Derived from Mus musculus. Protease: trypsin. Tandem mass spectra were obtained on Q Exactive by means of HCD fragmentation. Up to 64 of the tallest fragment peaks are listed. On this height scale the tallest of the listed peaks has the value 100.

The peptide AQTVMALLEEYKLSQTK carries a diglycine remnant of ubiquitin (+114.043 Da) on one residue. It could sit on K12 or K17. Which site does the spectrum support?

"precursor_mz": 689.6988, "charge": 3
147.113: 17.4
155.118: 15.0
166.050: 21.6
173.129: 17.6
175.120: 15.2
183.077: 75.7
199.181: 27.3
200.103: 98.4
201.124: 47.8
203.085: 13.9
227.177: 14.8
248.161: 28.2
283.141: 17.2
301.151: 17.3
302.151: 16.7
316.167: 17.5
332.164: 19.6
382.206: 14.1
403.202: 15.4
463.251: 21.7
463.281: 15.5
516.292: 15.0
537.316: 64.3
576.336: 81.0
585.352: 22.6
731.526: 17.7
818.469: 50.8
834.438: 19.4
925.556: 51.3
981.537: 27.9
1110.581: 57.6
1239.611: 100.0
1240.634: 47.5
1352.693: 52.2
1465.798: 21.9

Assigned site K12: AQTVMALLEEYK(+114.04)LSQTK. K12 accounts for y2 at 248.161, y4 at 463.251 and y5 at 576.336, which K17 cannot do.

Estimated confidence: 99%
Peaks accounted for:
147.113 y1
173.129 int(TV-CO)
183.077 b2-NH3
199.181 int(LL-CO)
200.103 b2
201.124 int(TV)
203.085 int(MA)
227.177 int(LL)
248.161 y2
283.141 b3-H2O
301.151 b3
302.151 int(VMA)
316.167 int(MAL)
332.164 int(TVM)
382.206 b4-H2O
403.202 int(TVMA)
463.251 y4
576.336 y5
818.469 y6
834.438 y13++
981.537 y7
1110.581 y8
1239.611 y9
1465.798 y11